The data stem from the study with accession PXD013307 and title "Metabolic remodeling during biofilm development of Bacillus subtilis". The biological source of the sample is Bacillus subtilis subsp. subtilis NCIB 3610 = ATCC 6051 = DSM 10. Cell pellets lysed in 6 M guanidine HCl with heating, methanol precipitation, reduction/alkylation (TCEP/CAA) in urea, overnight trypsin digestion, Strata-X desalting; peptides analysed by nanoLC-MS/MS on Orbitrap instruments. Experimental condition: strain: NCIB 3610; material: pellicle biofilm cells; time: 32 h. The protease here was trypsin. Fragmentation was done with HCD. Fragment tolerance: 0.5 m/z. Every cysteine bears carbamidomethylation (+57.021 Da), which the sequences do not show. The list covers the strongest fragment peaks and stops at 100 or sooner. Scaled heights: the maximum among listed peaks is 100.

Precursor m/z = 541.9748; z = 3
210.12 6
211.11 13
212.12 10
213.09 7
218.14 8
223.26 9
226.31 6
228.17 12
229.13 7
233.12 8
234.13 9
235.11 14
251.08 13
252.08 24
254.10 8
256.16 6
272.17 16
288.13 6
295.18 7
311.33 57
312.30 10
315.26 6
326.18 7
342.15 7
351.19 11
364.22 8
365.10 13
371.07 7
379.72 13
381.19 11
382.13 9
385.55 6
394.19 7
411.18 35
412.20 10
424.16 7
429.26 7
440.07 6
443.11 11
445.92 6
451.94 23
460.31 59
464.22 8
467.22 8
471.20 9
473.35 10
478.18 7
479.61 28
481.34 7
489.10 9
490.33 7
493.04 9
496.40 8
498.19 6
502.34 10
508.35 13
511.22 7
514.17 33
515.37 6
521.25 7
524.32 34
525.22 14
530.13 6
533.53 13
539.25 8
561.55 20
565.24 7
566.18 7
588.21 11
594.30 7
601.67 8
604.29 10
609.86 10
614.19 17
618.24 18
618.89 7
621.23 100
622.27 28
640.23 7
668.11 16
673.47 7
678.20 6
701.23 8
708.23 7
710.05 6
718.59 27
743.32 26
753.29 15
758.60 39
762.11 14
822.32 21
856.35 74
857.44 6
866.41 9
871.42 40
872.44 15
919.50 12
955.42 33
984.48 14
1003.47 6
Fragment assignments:
  411.18 y(3)
  524.32 y(4)
  621.23 y(5)
  311.33 y(5)²⁺
  379.72 y(6)²⁺
  871.42 y(7)
  984.48 y(8)
  493.04 y(8)²⁺
  561.55 y(9)²⁺
  618.24 y(10)²⁺
  668.11 y(11)²⁺
  718.59 y(12)²⁺
  762.11 y(13)²⁺
  640.23 b(6)
  753.29 b(7)
  866.41 b(8)
  1003.47 b(9)
  502.34 b(9)²⁺
  394.19 y(3)-NH3
  604.29 y(5)-NH3
  412.20 y(3) 13C
  525.22 y(4) 13C
  872.44 y(7) 13C
Peptide candidates:
1. TSTVNHILHPLVHR | near certain
PTMs: none; Chemical formula: C72H118N24O19; Precursor error: +1.3 ppm; Explained intensity: 35%; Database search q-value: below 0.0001; Neutral mass: 1622.903 Da; Residues the ladder does not order: V12-R14